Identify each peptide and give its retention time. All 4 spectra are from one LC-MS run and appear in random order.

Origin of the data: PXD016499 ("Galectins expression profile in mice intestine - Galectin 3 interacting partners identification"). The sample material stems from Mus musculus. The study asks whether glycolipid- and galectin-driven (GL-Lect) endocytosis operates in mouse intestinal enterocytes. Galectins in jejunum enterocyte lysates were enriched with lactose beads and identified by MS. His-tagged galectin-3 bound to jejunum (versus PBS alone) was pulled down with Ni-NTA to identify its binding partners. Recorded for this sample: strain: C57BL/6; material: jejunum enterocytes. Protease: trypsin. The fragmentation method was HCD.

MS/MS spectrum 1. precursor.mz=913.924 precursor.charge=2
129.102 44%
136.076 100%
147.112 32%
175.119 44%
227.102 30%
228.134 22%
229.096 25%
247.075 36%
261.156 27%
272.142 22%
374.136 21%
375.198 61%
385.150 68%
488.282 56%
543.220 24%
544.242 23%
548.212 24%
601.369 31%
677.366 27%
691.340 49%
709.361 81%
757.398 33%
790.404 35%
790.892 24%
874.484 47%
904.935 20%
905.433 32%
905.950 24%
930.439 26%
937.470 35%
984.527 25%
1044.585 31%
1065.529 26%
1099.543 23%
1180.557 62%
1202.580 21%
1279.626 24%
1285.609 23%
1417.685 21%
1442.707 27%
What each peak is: [(129.102, "y1-H2O"), (136.076, "imm(Y)"), (147.112, "y1"), (247.075, "b2"), (261.156, "y2"), (374.136, "int PEM[Oxidation]"), (375.198, "y3"), (488.282, "y4"), (544.242, "int PEM[Oxidation]GI"), (601.369, "y5"), (677.366, "y12-CH4SO++"), (709.361, "y12++"), (790.892, "y13++"), (874.484, "y7"), (1044.585, "y9")]
Interpretation: MDYPEM[Oxidation]GIC[Carbamidomethyl]IIINNK (0.99)
RT (min): 75.5

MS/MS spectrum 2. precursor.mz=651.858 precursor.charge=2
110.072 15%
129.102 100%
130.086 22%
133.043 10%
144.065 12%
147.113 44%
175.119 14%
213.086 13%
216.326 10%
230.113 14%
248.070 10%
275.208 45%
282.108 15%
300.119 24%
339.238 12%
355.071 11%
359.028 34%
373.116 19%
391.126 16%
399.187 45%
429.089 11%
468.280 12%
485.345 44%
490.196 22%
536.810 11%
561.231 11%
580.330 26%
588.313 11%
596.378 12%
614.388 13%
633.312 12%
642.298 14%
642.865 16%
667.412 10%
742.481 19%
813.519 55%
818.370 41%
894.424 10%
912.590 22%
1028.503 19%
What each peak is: [(129.102, "y1-H2O"), (130.086, "y1-NH3"), (133.043, "imm(C(cam))"), (144.065, "b1"), (147.113, "y1"), (213.086, "b2-H2O"), (248.070, "int SC[Carbamidomethyl]"), (275.208, "y2"), (339.238, "int PIK"), (373.116, "b3-H2O"), (391.126, "b3"), (468.280, "int KEPI"), (485.345, "y4"), (490.196, "b4"), (536.810, "y9++"), (561.231, "b5"), (580.330, "y10++"), (596.378, "y5-H2O"), (614.388, "y5"), (742.481, "y6"), (813.519, "y7"), (818.370, "b7"), (912.590, "y8"), (1028.503, "b9")]
Interpretation: [Acetyl]-TSC[Carbamidomethyl]VAKEPIKK (0.99)
RT (min): 25.7

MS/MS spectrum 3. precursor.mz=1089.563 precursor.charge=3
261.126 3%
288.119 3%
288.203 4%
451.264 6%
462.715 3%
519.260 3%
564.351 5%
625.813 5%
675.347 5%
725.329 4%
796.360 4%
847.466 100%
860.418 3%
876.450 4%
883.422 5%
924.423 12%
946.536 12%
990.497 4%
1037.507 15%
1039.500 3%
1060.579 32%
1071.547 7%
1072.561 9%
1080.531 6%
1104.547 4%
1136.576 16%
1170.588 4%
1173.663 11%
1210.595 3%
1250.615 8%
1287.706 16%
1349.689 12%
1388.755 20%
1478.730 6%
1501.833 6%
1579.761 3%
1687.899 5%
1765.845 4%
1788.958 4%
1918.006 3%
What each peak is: [(261.126, "b2"), (288.119, "int ETG"), (288.203, "y2"), (451.264, "y3"), (462.715, "b8++"), (519.260, "b9++"), (564.351, "y4"), (625.813, "b11++"), (675.347, "b12++"), (725.329, "b6"), (796.360, "b7"), (847.466, "y7"), (883.422, "b16++"), (924.423, "b8"), (946.536, "y8"), (990.497, "b18++"), (1037.507, "b9"), (1060.579, "y9"), (1136.576, "b10"), (1173.663, "y10"), (1250.615, "b11"), (1287.706, "y11"), (1349.689, "b12"), (1388.755, "y12"), (1478.730, "b13"), (1501.833, "y13"), (1687.899, "y15"), (1765.845, "b16"), (1788.958, "y16"), (1918.006, "y17")]
Interpretation: IM[Oxidation]PHTEAQIVNVETGELTNLNVPGELYIR (0.99)
RT (min): 83.4

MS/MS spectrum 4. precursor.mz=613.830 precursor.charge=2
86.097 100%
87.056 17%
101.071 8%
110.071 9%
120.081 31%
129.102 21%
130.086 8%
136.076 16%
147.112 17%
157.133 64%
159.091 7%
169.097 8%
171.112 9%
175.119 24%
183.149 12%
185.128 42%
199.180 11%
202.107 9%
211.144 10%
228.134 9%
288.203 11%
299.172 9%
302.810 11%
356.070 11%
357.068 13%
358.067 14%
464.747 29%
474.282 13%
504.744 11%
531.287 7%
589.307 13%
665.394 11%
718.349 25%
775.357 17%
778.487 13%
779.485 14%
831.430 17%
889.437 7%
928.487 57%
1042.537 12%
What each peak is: [(86.097, "imm(L/I)"), (87.056, "imm(N)"), (157.133, "a2"), (159.091, "imm(W)"), (175.119, "y1"), (183.149, "int PL-CO"), (185.128, "b2"), (211.144, "int PL"), (228.134, "int LN"), (288.203, "y2"), (299.172, "b3"), (464.747, "y7++"), (474.282, "y3"), (589.307, "y4"), (718.349, "y5"), (831.430, "y6"), (928.487, "y7"), (1042.537, "y8")]
Interpretation: ALNPLEDWLR (0.99)
RT (min): 84.9